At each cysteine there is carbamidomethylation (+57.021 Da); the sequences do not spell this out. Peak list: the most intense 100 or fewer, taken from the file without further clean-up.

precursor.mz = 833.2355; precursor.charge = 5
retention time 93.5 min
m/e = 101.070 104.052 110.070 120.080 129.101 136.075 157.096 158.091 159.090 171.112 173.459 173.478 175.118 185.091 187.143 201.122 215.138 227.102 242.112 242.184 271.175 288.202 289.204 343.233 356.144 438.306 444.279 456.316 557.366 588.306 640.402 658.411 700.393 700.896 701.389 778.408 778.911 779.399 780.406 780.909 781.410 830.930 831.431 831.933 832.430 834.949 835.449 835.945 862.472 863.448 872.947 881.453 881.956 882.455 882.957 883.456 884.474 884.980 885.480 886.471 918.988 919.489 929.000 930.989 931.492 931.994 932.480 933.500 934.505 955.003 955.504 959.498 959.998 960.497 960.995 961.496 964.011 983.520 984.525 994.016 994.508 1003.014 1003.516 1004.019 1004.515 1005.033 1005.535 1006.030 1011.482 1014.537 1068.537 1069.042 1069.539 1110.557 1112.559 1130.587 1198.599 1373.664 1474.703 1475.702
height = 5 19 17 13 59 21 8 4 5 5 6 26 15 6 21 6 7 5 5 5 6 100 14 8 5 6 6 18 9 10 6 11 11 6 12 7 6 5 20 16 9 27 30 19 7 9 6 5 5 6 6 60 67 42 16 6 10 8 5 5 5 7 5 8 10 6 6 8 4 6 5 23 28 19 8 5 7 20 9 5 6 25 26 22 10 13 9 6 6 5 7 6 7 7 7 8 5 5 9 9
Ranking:
* TLKLTTPTYGDLNHLVSATMSGVTTCLRFPGQLNADLR | 99%
Mods: only the fixed ones
Molecular formula: C181H297N51O57S2
Explained intensity: 85%
Identified fragments: immonium Q (101.070); immonium M (104.052); immonium H (110.070); immonium F (120.080); int. GV-CO (129.101); immonium Y (136.075); int. GV (157.096); y1-NH3 (158.091); y1 (175.118); a2 (187.143); int. VT (201.122); b2 (215.138); int. LK (242.184); y2-NH3 (271.175); y2 (288.202); y2 13C (289.204); b3 (343.233); b4-H2O (438.306); int. KLTT (444.279); b4 (456.316); b5 (557.366); y5 (588.306); b6-H2O (640.402); b6 (658.411); y12^2 (700.393); y12^2 13C (700.896); y6 (701.389); b14^2 (778.408); b14^2 13C (778.911); y13^2 (780.406); y13^2 13C (780.909); y13^2 13C2 (781.410); y14^2 (830.930); y14^2 13C (831.431); y14^2 13C2 (831.933); y14^2 13C3 (832.430); b15^2 (834.949); b15^2 13C (835.449); b15^2 13C2 (835.945); y15-NH3^2 (872.947); y15^2 (881.453); y15^2 13C (881.956); y15^2 13C2 (882.455); y15^2 13C3 (882.957); b16^2 (884.474); b16^2 13C (884.980); b16^2 13C2 (885.480); y8 (886.471); b17-H2O^2 (918.988); b17-NH3^2 (919.489); y16^2 (930.989); y16^2 13C (931.492); y16^2 13C2 (931.994); b18-NH3^2 (955.003); b18-NH3^2 13C (955.504); y17^2 (959.498); y17^2 13C (959.998); y17^2 13C2 (960.497); y17^2 13C3 (960.995); y9 (983.520); y9 13C (984.525); y18-H2O^2 (994.016); y18^2 (1003.014); y18^2 13C (1003.516); y18^2 13C2 (1004.019); y18^2 13C3 (1004.515); y19^2 (1068.537); y19^2 13C (1069.042); y19^2 13C2 (1069.539); y20-NH3^2 (1110.557); y10 (1130.587); b26-NH3^2 (1373.664)

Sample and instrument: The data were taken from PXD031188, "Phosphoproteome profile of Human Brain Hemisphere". The analysed material came from Homo sapiens. Sample details: material: brain, cerebellar vermis; hemisphere: left; extract: TiO2 phosphopeptide enrichment. The protein sample was treated with trypsin for digestion. For these measurements the instrument was Orbitrap Fusion and fragmentation was done by HCD.